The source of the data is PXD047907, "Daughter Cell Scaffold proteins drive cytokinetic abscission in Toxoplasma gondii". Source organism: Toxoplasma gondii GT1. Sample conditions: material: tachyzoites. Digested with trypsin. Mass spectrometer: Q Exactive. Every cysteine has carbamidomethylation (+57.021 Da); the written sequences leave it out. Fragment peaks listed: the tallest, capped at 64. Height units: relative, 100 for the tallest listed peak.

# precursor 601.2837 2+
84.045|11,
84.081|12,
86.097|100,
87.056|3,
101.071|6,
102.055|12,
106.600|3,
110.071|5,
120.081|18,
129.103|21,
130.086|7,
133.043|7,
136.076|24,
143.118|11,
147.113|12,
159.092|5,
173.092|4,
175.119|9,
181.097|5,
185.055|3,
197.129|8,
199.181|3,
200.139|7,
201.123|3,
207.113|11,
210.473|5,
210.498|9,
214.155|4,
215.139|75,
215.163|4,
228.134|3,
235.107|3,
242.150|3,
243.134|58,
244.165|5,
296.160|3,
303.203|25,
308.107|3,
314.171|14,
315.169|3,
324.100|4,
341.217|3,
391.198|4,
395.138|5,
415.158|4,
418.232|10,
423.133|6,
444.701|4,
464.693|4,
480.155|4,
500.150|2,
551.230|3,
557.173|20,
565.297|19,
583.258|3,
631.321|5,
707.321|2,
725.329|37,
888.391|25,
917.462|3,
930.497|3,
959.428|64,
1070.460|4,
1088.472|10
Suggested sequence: LEAYCFDGVK
Match probability: 99%
Mods: only the fixed ones | Mass error: +3.6 ppm | Explained intensity: 79% | From protein: Eukaryotic translation initiation factor 4C (TGGT1_262720, A0A125YPW3) | Residues: 47-56 | Organism: Toxoplasma gondii | Measured neutral mass: 1200.553 Da
Peak annotations:
m/z 86.097: imm. L/I
m/z 215.139: a2
m/z 959.428: y8
m/z 243.134: b2
m/z 725.329: y6
m/z 888.391: y7
m/z 303.203: y3
m/z 136.076: imm. Y
m/z 129.103: y1-H2O
m/z 565.297: y5
m/z 120.081: imm. F
m/z 314.171: b3
m/z 84.081: imm. K-NH3
m/z 147.113: y1
m/z 102.055: imm. E
m/z 207.113: int AY-CO
m/z 84.045: imm. E-H2O
m/z 418.232: y4
m/z 1088.472: y9
m/z 133.043: imm. C(cam)
m/z 130.086: y1-NH3
m/z 423.133: int CFD
m/z 395.138: int AYC
m/z 480.155: int CFDG
m/z 1070.460: y9-H2O
m/z 324.100: int YC
m/z 444.701: y7++
m/z 296.160: b3-H2O
m/z 308.107: int CF
m/z 235.107: int AY
m/z 707.321: y6-H2O